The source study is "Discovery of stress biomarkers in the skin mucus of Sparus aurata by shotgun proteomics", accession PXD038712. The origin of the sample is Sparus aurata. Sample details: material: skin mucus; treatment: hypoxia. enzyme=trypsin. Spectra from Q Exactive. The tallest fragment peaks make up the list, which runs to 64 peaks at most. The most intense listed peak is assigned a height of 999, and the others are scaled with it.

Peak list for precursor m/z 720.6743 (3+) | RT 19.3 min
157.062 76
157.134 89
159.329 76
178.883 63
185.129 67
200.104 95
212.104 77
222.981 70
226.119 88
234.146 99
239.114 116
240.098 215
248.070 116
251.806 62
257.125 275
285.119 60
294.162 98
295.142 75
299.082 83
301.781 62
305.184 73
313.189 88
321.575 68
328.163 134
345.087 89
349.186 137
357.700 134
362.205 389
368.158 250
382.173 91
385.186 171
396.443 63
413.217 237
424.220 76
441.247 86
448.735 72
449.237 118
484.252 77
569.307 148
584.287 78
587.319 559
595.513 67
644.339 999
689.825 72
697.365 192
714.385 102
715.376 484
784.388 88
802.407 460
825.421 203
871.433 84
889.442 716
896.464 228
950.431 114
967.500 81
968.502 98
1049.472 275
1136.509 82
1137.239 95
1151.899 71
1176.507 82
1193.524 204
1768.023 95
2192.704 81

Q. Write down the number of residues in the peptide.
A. The peptide has 22 residues.

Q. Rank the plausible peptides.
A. LAQQQQQAAGSC(cam)SSAGPQGGTK
Estimated probability: 99%
Could also be: none found

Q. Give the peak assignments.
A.
* 157.134 = a2
* 185.129 = b2
* 200.104 = int. AQ
* 226.119 = int. PQ
* 248.070 = int. SC(cam)
* 257.125 = int. QQ
* 294.162 = y6++
* 305.184 = y3
* 313.189 = b3
* 328.163 = int. AQQ
* 349.186 = y8-H2O++
* 362.205 = y4
* 385.186 = int. QQQ
* 424.220 = b4-NH3
* 441.247 = b4
* 569.307 = b5
* 587.319 = y6
* 644.339 = y7
* 697.365 = b6
* 715.376 = y8
* 802.407 = y9
* 825.421 = b7
* 871.433 = y10-H2O
* 889.442 = y10
* 896.464 = b8
* 967.500 = b9
* 968.502 = b9 M+1
* 1049.472 = y11
* 1136.509 = y12
* 1176.507 = y13-NH3
* 1193.524 = y13